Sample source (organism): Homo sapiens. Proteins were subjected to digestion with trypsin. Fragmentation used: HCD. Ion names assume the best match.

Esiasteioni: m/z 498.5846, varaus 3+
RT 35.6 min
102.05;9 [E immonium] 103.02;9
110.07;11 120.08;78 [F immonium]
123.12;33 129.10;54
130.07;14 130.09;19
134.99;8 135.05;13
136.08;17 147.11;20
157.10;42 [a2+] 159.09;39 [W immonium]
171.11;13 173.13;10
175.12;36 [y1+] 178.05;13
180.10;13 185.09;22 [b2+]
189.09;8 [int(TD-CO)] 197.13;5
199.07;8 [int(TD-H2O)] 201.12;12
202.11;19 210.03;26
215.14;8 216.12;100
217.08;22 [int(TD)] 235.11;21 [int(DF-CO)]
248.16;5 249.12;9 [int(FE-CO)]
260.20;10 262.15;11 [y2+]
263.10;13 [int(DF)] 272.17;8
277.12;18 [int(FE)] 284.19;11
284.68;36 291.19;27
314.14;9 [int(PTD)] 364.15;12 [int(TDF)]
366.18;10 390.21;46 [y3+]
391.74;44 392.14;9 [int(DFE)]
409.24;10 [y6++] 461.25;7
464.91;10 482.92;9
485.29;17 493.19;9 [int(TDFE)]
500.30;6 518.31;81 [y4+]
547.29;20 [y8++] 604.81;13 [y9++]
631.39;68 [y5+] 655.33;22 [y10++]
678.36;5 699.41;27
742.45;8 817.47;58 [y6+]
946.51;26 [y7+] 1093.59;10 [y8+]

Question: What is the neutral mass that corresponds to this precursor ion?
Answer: Multiplying (m/z − 1.00728) by 3 gives a neutral mass of 1492.732 Da.

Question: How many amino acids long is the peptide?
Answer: It contains 12 residues.

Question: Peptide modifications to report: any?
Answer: No, none.

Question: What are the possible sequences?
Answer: SPTDFEWLKQSR
Posterior probability: 0.99

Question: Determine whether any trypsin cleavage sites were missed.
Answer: 1, after K9.

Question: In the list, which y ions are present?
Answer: y1, y2, y3, y4, y5, y6, y7, y8, y9 and y10.

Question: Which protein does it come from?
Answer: Dynein axonemal heavy chain 8 (DNAH8, Q96JB1), residues 1776 to 1787.

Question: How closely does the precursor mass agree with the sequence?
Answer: The calculated m/z comes out at 498.5843, for an error of +0.6 ppm.